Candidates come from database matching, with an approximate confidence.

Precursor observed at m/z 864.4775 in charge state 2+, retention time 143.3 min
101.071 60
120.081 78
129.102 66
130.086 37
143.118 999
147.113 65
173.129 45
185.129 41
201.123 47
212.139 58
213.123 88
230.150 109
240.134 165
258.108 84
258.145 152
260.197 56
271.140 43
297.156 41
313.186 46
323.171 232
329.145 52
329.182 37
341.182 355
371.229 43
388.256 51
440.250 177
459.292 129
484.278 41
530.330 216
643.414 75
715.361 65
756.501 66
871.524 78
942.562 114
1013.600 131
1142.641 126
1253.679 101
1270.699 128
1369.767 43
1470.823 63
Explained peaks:
147.113 → y1 +K
260.197 → y2 +I
388.256 → y3 +Q
459.292 → y4 +A
530.330 → y5 +A
643.414 → y6 +I
756.501 → y7 +L
871.524 → y8 +D
942.562 → y9 +A
1013.600 → y10 +A
1142.641 → y11 +E
1270.699 → y12 +Q
1369.767 → y13 +V
1470.823 → y14 +T
258.145 → b2 +(cam)-IS
715.361 → b6
129.102 → y1-H2O
130.086 → y1-NH3
371.229 → y3-NH3
1253.679 → y12-NH3
240.134 → b2-H2O
341.182 → b3-H2O
440.250 → b4-H2O
143.118 → a1
230.150 → a2
173.129 → internal TV-CO
185.129 → internal IA
201.123 → internal TV
258.108 → internal QE
271.140 → internal AAQ
313.186 → internal AQI
329.145 → internal QEA
329.182 → internal TVQ
101.071 → imm. Q
Best hit: (cam)-ISTVQEAADLIAAQIK
Probability correct: 0.70

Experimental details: Sample source (organism): Chlorella vulgaris. Sample details: material: whole cells; treatment: spark discharge; extract: pellet; time: directly processed. Protease: trypsin. Instrument: Q Exactive, HCD.